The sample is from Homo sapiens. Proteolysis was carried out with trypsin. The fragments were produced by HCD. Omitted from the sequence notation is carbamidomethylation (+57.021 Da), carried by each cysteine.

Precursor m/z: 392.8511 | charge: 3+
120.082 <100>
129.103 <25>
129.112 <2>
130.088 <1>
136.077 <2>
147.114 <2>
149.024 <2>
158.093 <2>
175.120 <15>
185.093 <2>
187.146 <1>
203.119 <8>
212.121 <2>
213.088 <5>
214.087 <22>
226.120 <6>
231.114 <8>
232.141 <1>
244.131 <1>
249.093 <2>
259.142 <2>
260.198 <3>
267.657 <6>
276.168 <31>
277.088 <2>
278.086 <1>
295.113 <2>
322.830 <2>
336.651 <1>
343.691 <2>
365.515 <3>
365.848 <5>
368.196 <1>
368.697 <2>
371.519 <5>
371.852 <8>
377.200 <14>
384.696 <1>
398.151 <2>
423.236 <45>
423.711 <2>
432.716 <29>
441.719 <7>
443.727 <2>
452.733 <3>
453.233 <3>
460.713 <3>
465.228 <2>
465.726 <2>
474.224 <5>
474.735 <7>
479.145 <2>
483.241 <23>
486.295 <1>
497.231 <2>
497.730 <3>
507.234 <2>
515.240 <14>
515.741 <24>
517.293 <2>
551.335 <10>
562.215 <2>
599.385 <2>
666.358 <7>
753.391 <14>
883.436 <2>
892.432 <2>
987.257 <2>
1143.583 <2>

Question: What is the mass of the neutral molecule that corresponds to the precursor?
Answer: 1175.531 Da, where the mass equals 3 times (m/z − 1.00728).

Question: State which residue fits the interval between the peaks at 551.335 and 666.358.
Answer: The step is 115.023; aspartate (D) has residue mass 115.027 and matches it.

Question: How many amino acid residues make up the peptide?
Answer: Length: 9 residues.

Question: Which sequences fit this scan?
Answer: FM(ox)ESDKFTR - almost certain, 99%

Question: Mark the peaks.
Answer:
175.120,y1
276.168,y2
423.236,y3
212.121,y3²⁺
551.335,y4
666.358,y5
753.391,y6
377.200,y6²⁺
441.719,y7²⁺
515.240,y8²⁺
295.113,b2
158.093,y1-NH3
259.142,y2-NH3
203.119,y3-H2O²⁺
267.657,y4-NH3²⁺
368.196,y6-H2O²⁺
432.716,y7-H2O²⁺
483.241,y8-CH4SO²⁺
231.114,b2-CH4SO
562.215,b5-CH4SO
371.519,parent-CH4SO³⁺
244.131,internal-DK
249.093,internal-M(ox)E-CO
277.088,internal-M(ox)E
479.145,internal-M(ox)ESD
120.082,immonium F